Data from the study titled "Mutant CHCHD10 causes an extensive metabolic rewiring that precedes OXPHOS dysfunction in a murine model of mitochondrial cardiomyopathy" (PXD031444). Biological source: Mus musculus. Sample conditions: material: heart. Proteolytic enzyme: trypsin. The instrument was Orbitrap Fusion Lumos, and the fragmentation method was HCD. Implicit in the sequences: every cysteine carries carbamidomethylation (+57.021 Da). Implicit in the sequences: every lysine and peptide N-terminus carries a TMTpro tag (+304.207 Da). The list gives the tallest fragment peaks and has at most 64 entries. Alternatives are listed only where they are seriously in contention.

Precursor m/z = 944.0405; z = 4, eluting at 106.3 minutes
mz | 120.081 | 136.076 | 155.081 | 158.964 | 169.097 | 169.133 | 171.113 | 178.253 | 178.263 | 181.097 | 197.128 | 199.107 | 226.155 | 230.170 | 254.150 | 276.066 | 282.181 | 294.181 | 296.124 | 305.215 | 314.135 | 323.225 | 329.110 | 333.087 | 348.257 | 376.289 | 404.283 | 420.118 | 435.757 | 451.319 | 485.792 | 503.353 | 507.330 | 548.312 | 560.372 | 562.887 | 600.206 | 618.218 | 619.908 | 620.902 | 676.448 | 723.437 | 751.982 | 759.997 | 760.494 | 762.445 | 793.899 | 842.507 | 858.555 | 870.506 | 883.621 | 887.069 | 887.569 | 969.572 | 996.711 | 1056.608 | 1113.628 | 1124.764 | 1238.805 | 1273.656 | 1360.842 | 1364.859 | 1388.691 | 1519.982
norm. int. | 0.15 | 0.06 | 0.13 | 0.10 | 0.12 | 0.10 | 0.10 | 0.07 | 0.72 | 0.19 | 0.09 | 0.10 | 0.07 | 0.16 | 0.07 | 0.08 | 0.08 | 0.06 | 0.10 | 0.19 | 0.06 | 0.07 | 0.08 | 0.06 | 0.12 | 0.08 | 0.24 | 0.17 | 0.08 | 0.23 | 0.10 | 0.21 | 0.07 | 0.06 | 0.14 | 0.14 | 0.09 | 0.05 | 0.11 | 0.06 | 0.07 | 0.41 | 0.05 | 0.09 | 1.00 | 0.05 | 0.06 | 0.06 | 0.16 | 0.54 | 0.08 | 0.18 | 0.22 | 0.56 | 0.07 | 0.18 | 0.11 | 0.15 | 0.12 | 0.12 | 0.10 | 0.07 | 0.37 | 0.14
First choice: VVGYFVSGCDPTIMGIGPVPAINGALKK 99%
Molecular formula: C154[13C]21H285N35[15N]6O45S2; Precursor error: +2.3 ppm; Backbone bonds with an ion: 19 of 27; From protein: 3-ketoacyl-CoA thiolase, mitochondrial (Acaa2, Q8BWT1); Organism: Mus musculus; Measured neutral mass: 3772.133 Da; Stretches of unproven order: P11-I16, P18-V19, P20-A21, G24-A25
Annotated peaks: 451.319 y1 +K, 883.621 y2 +K, 996.711 y3 +L, 1124.764 y5 +GA, 562.887 y5^2+, 1238.805 y6 +N, 619.908 y6^2+, 676.448 y7^2+ +I, 1519.982 y9 +PA, 760.494 y9^2+, 507.330 y9^3+, 858.555 y11^2+ +PV, 887.069 y12^2+ +G, 404.283 b1 +V, 503.353 b2 +V, 560.372 b3 +G, 723.437 b4 +Y, 870.506 b5 +F, 969.572 b6 +V, 1056.608 b7 +S, 1113.628 b8 +G, 1273.656 b9 +C, 1388.691 b10 +D, 751.982 y9-NH3^2+, 376.289 a1, 842.507 a5, 155.081 int GP, 169.097 int PA, 169.133 int PV-CO, 171.113 int GI, 181.097 int PT-H2O, 197.128 int PV, 199.107 int PT, 254.150 int GPV, 276.066 int CD, 282.181 int PAI, 294.181 int PVP, 296.124 int DPT-H2O, 314.135 int DPT, 333.087 int GCD, 420.118 int SGCD, 120.081 immonium F, 136.076 immonium Y, 305.215 whole tag, 887.569 y12^2+ iso1